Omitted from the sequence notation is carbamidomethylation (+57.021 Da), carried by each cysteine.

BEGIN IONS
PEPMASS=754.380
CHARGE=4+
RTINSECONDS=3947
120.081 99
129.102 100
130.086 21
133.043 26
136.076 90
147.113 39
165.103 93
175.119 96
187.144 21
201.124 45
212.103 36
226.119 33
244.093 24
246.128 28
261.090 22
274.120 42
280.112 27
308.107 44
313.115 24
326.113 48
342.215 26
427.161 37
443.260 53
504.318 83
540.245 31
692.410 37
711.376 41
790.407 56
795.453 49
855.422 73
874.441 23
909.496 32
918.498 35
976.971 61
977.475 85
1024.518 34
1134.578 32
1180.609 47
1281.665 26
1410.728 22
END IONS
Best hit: NKVTPNGYTLDQCIQTGVDNPGHPFIK picked at isotope +1
ID confidence: 90%
Modified residues: only the fixed ones; Cleavages seen: 11 of 26; Source protein: Creatine kinase S-type, mitochondrial (CKMT2, P17540); Neutral mass: 3013.491 Da (M+1 peak)
Peak annotations: 129.10 [y1-H2O], 120.08 [Imm-F], 136.08 [Imm-Y], 504.32 [y4], 443.26 [b4], 795.45 [y7], 1180.61 [y11], 711.38 [b7], 147.11 [y1], 1024.52 [y9], 226.12 [b2-NH3], 909.50 [y8], 1281.67 [y12], 133.04 [Imm-C(cam)], 342.22 [b3], 874.44 [b8], 130.09 [y1-NH3]

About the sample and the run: The sample is from Homo sapiens. The sample: clinical group: histologically normal; time: fetal; material: heart; extract: basic reversed-phase peptide fractionation; method: basic reversed-phase fractionation, LTQ Orbitrap Elite; fraction: 07. Enzyme: trypsin. Fragmented by HCD.